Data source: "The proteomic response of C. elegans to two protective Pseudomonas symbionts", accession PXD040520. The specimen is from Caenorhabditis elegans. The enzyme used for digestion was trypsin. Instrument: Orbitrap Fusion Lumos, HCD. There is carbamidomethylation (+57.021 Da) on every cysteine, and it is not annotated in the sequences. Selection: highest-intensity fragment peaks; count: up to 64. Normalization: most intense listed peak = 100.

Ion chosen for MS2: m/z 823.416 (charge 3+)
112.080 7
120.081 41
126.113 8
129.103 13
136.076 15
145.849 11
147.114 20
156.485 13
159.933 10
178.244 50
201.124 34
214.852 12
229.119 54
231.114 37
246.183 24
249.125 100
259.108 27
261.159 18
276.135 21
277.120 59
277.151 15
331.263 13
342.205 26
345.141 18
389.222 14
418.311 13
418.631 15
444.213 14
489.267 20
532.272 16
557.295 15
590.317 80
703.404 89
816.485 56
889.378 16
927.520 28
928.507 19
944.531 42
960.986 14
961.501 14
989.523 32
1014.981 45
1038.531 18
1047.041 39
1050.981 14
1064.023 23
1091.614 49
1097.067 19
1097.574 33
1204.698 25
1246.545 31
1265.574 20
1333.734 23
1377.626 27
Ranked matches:
#1 EFVDGCLADKELFQILTNEVK (high, 99%)
Monoisotopic mass: 2467.2305 Da
Bond coverage: 12 of 20
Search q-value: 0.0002
Protein's organism: Caenorhabditis elegans
Neutral mass: 2467.226 Da
Order taken from the database: E1-F2, G5-K10, F13-Q14, N18-E19
Matched peaks:
mz,ion
147.114,y1
246.183,y2
489.267,y4
590.317,y5
703.404,y6
816.485,y7
1091.614,y9
1204.698,y10
1333.734,y11
989.523,y17 2+
1047.041,y18 2+
277.120,b2
1377.626,b12
129.103,y1-H2O
927.520,y8-NH3
1038.531,y18-NH3 2+
259.108,b2-H2O
1246.545,b11-H2O
249.125,a2
201.124,internal EV-CO
229.119,internal EV
261.159,internal LF
276.135,internal FQ
345.141,internal TNE
389.222,internal LFQ
444.213,internal ADKE
120.081,immonium F